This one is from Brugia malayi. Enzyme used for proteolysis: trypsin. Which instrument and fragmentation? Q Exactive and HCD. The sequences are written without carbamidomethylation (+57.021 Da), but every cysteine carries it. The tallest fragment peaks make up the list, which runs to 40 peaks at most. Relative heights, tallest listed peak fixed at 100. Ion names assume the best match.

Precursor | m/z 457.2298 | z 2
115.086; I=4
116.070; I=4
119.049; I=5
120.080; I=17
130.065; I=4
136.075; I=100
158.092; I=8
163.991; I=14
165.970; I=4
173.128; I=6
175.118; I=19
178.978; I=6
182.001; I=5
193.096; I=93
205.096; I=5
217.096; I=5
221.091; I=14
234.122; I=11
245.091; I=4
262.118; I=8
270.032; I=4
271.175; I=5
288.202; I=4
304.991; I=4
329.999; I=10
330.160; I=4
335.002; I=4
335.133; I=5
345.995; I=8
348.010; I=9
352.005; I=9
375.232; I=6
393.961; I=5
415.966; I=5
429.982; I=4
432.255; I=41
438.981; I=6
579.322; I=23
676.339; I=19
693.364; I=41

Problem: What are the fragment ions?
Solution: 175.118 is y1 | 288.202 is y2 | 375.232 is y3 | 432.255 is y4 | 579.322 is y5 | 693.364 is y6 | 221.091 is b2 | 335.133 is b3 | 158.092 is y1-NH3 | 271.175 is y2-NH3 | 676.339 is y6-NH3 | 193.096 is a2 | 205.096 is internal-FG | 234.122 is internal-NF-CO | 262.118 is internal-NF | 120.080 is imm. F | 136.075 is imm. Y

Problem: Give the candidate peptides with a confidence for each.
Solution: GYNFGSLR
Confidence in the match: almost certain, 99%
Competing matches: nothing close

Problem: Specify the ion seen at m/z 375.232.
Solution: Assignment for m/z 375.232: y3, i.e. the last 3 residues (SLR), charge 1+.

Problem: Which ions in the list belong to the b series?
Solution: b2 and b3.

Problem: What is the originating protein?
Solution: Probable voltage-dependent anion-selective channel, putative (Bma-vdac-1, A0A4E9ETX3), residues 20 to 27.